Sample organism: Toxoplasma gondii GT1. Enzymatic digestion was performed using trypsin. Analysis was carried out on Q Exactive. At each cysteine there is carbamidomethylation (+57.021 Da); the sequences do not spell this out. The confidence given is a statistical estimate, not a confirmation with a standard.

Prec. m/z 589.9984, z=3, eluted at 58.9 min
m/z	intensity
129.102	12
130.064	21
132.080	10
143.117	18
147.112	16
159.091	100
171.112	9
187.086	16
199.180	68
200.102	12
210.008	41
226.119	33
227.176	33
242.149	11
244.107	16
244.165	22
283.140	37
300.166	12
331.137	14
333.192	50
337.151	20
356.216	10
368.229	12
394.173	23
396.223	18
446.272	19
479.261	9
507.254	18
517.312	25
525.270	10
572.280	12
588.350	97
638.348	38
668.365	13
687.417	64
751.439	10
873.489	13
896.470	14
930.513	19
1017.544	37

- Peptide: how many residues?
  A total of 16 residues.

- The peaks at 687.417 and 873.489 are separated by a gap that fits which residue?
  The interval measures 186.072 and matches tryptophan (W), residue mass 186.079.

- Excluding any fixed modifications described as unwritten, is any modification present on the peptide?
  No.

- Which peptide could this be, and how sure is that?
  LIEPQGISGWVAALWK
Certainty: 99%

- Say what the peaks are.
  y1-H2O 129.102
int. GI-CO 143.117
y1 147.112
imm. W 159.091
int. GI 171.112
a2 199.180
int. PQ 226.119
b2 227.176
int. VAA 242.149
int. GW 244.107
int. PQG 283.140
int. SGW 331.137
y2 333.192
b3 356.216
int. PQGI 396.223
y3 446.272
y4 517.312
y5 588.350
b6 638.348
y6 687.417
b7 751.439
y7 873.489
y8 930.513
y9 1017.544

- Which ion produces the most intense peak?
  At m/z 159.091: imm. W, corresponding to the immonium ion of tryptophan.

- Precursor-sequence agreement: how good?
  The m/z calculates to 589.9979, so the error is +0.8 ppm.